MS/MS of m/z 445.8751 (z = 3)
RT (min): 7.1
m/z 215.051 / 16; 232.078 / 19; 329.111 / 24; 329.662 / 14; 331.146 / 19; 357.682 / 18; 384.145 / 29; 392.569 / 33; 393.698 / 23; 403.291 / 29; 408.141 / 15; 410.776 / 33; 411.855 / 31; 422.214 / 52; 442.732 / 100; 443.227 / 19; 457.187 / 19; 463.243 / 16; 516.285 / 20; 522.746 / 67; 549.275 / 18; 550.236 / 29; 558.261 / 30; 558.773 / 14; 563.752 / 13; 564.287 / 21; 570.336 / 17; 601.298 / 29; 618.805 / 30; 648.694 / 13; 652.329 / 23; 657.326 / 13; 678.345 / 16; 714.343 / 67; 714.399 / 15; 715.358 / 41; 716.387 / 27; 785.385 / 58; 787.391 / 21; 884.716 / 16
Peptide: GYAC(cam)VAGGHC(cam)KR
Confidence in the match: confident
Modified residues: carbamidomethylation on C4 and carbamidomethylation on C10
Chemical formula: C54H86N20O16S2
Monoisotopic mass: 1334.5972 Da
Mass error: +4.7 ppm
Matched intensity: 35%
Bonds covered: 7 of 11
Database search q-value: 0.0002
Precursor neutral mass: 1334.603 Da
Stretches of unproven order: G1-Y2, G8-H9, C10-R12
Peaks accounted for:
y8²⁺: 442.732
y6: 714.343
y9²⁺: 522.746
y7: 785.385
y10²⁺: 558.261
int(AC(cam)V): 331.146
y6²⁺: 357.682
y3: 463.243
y5: 657.326

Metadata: Sampled organism(s): Ovis aries. Cleaved with trypsin. Instrument: timsTOF Pro.